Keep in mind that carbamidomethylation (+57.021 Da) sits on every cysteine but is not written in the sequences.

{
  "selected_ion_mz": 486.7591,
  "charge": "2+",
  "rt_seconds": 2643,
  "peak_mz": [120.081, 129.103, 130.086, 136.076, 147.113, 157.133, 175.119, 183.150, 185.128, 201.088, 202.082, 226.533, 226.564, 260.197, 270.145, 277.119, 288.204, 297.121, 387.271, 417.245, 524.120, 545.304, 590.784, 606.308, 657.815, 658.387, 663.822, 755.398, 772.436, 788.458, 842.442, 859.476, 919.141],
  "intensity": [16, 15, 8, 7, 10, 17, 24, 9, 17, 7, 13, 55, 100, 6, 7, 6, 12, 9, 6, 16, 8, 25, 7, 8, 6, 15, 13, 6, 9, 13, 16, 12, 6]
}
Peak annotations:
175.119,y1
288.204,y2
417.245,y3
545.304,y4
658.387,y5
772.436,y6
859.476,y7
201.088,b2
755.398,y6-NH3
842.442,y7-NH3
297.121,b3-H2O
Peptide call: (ac)-ASNIQEIR
How sure: 0.99
PTMs: acetylation on the N-terminus | Formula: C40H69N13O15 | Theoretical neutral mass: 971.5036 Da | Mass error: +0.0 ppm

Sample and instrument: Organism: Fomitopsis pinicola. Enzyme: trypsin. The spectra were recorded on Orbitrap Exploris 480.